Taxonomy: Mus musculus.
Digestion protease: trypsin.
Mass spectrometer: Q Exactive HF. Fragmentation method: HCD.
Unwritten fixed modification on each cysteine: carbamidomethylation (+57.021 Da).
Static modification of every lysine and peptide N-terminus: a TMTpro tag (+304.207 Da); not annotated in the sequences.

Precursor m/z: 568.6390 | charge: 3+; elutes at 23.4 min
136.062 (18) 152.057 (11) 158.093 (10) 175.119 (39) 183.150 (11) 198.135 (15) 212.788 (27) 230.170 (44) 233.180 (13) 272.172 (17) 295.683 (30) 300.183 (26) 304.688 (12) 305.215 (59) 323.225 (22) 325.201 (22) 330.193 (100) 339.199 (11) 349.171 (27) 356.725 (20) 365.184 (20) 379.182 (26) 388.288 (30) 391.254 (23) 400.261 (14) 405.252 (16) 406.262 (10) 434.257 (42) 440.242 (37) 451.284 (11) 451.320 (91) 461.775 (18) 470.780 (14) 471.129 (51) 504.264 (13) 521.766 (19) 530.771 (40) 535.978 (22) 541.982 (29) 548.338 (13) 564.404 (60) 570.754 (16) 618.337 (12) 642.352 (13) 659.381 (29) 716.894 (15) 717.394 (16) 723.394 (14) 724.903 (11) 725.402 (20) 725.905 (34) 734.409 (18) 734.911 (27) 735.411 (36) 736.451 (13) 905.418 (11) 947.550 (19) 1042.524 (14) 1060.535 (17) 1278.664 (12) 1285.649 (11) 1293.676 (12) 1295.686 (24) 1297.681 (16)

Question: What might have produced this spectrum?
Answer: ERS[Phospho]PNGDIK
Match confidence: high
Also possible: none close

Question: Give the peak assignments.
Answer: 295.68 -> b2++; 305.22 -> cleaved tag; 330.19 -> b3-H3PO4++; 379.18 -> b3++; 406.26 -> a1; 434.26 -> b1; 451.32 -> y1; 521.77 -> b7-H3PO4++; 535.98 -> precursor-H3PO4+++; 564.40 -> y2; 570.75 -> b7++; 659.38 -> b3-H3PO4; 736.45 -> y4; 947.55 -> y6; 1042.52 -> b7-H3PO4

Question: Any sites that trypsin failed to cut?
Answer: n = 1; after R2.

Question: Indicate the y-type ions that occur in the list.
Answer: y1, y2, y4 and y6.

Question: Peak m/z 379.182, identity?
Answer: The peak at m/z 379.182 is assigned to b3++, which represents the first 3 residues (ERS), charge 2+.